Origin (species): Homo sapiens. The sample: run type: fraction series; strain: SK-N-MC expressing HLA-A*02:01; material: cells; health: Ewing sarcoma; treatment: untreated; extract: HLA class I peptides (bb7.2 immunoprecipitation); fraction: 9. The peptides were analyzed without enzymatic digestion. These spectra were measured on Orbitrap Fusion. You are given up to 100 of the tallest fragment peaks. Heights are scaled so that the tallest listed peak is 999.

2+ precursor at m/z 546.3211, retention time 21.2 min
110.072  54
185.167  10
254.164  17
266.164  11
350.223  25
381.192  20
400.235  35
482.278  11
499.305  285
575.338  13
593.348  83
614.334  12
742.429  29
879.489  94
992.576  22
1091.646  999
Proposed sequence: VLHKDPRQV
Posterior probability: 0.99
Molecular formula: C48H82N16O13
Calculated monoisotopic mass: 1090.6247 Da
Explained intensity: 96%
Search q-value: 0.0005
Protein match: GAS2-like protein 3 (GAS2L3, Q86XJ1)
Taxon: Homo sapiens
Precursor neutral mass: 1090.628 Da
Ions assigned: immonium H at 110.072, a2 at 185.167, b3 at 350.223, int HKD at 381.192, y4-NH3 at 482.278, y4 at 499.305, b5-H2O at 575.338, b5 at 593.348, y5 at 614.334, y6 at 742.429, y7 at 879.489, y8 at 992.576, precursor at 1091.646